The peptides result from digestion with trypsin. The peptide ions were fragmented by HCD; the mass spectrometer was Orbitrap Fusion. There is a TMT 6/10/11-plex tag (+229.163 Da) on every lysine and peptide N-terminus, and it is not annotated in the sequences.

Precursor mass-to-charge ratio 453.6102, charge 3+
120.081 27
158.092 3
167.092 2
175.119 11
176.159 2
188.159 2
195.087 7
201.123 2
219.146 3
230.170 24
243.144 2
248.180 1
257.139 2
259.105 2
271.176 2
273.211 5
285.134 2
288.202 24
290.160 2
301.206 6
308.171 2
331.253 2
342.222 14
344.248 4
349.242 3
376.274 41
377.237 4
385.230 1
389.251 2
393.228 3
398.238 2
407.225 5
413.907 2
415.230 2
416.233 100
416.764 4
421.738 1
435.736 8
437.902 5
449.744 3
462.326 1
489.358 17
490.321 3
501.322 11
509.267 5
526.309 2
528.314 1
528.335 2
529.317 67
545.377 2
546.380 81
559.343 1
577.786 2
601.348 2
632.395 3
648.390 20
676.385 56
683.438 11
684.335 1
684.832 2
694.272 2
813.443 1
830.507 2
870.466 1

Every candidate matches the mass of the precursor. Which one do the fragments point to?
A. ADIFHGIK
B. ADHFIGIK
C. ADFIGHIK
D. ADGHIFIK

Answer: A
A count of matched b and y ions gives 14 for A, 9 for B, 9 for C and 6 for D.

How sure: near certain, 99%
Assigned peaks: 120.081 imm F | 167.092 internal-HG-CO | 195.087 internal-HG | 230.170 tag ion | 257.139 internal-FH-CO | 273.211 a1 | 285.134 internal-FH | 301.206 b1 | 308.171 internal-HGI | 342.222 y4^2+ | 376.274 y1 | 407.225 b5^2+ | 416.233 b2 | 435.736 b6^2+ | 489.358 y2 | 501.322 a3 | 529.317 b3 | 546.380 y3 | 648.390 a4 | 676.385 b4 | 683.438 y4 | 813.443 b5 | 830.507 y5 | 870.466 b6